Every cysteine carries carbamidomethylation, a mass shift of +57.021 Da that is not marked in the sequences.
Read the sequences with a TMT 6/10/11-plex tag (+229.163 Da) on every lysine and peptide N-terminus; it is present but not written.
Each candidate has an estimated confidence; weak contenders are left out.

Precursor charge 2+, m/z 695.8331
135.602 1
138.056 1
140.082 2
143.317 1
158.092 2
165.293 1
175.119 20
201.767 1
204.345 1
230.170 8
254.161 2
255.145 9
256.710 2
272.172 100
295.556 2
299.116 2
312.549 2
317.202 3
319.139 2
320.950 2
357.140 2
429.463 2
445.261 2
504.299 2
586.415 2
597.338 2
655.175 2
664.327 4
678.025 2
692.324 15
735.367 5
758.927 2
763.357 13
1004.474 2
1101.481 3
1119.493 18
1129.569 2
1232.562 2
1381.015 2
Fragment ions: y1 175.119; y2 272.172; b1 317.202; b2 445.261; b4 692.324; b5 763.357; b8 1004.474; b9 1119.493; y1-NH3 158.092; y2-H2O 254.161; y2-NH3 255.145; b9-H2O 1101.481; a3 504.299; a4 664.327; a5 735.367; int(PGSD) 357.140; whole tag 230.170
Suggested sequence: SQSCAPGSDPR
Estimated confidence: secure
Modified residues: only the fixed ones
Chemical formula: C52[13C]4H92N17[15N]O21S
Calculated mass: 1389.6510 Da
Backbone bonds with an ion: 7 of 10
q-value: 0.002
Protein match: Lactotransferrin (LTF, P02788)
Species: Homo sapiens
Termini: one end was not made by the enzyme

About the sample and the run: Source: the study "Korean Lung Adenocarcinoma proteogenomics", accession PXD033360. The origin of the sample is Homo sapiens. Conditions of this sample: material: lung tissue; clinical group: never-smoker lung adenocarcinoma without EGFR or ALK alteration; extract: tryptic peptides, high-pH reversed-phase fraction, global proteome; fraction: 11. Enzyme: trypsin. Note that the data were acquired on Q Exactive with HCD fragmentation.